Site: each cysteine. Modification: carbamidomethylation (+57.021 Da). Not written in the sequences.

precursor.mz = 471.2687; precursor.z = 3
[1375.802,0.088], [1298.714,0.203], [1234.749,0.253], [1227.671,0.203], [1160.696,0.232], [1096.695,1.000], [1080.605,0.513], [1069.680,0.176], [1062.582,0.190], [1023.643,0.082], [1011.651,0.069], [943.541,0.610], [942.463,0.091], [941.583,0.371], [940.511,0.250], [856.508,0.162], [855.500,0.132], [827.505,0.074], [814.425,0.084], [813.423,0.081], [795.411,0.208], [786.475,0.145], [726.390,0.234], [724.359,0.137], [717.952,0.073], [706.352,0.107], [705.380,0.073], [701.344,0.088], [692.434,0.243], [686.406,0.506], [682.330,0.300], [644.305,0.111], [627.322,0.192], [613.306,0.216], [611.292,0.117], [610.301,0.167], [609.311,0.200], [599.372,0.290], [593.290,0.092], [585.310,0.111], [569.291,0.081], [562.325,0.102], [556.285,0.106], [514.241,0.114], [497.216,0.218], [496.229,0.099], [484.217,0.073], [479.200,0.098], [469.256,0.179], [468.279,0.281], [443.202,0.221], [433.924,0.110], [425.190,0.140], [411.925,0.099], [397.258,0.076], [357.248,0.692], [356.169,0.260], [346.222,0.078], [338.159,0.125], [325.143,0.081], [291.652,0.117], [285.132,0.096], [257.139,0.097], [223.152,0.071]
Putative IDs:
* IAFHSAVSLEPIK: 0.99
Modified residues: none
Share of listed intensity explained: 46%
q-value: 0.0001
Taxon: Mus musculus
Precursor neutral mass: 1410.784 Da
Stretches of unproven order: L9-E10, P11-K13
What each peak is: internal FH-CO 257.139; internal FH 285.132; internal AFH 356.169; y3 357.248; internal AFHS 443.202; y4-H2O 468.279; b4 469.256; b5 556.285; y5 599.372; b6-H2O 609.311; b6 627.322; y6 686.406; b7 726.390; b8-H2O 795.411; b8 813.423; b8+i 814.425; y8 856.508; y9 943.541; y10-H2O 1062.582; y10 1080.605; y11 1227.671; y12 1298.714

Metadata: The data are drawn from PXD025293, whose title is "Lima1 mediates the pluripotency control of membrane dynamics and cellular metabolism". Organism of origin: Mus musculus. Conditions of this sample: treatment: proximity-dependent biotinylation of Lima1 interactors; extract: anti-biotin antibody enrichment of biotinylated peptides. Peptides were generated by digestion with trypsin. Data were collected on timsTOF Pro. These are deconvoluted peaks, so an ion of higher charge, the precursor included, can appear at its 1+ m/z.